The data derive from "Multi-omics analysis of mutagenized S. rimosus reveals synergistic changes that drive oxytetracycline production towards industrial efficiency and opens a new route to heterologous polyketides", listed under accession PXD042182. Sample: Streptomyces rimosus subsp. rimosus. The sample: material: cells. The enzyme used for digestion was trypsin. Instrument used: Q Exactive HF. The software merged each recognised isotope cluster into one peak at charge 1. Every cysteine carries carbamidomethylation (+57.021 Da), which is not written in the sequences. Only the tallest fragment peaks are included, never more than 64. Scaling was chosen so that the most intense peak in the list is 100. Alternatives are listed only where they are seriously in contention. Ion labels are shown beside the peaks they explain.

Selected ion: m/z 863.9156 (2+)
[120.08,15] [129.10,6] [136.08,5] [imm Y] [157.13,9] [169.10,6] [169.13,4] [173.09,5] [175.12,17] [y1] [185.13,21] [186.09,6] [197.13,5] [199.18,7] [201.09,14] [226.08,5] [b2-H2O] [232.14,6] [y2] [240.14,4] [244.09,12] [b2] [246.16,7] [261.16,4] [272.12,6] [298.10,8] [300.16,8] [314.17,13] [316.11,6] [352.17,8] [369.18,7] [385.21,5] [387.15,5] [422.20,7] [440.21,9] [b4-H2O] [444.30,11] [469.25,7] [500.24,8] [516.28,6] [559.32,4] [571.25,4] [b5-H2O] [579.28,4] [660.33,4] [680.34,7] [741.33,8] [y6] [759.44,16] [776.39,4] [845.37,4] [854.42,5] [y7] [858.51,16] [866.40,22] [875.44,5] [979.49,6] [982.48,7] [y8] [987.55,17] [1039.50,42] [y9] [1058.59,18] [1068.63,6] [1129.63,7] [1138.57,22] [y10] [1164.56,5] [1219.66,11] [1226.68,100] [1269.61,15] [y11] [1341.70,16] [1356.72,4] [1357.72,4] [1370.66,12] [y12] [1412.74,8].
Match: ENLTMVGQLYQMSGR [firm]
Modified residues: none
Calculated mass: 1725.8178 Da
Error: -0.7 ppm
Explained intensity: 25%
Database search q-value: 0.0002
Organism: Streptomyces rimosus
Precursor neutral mass: 1725.817 Da
Order taken from the database: E1-N2, Y10-S13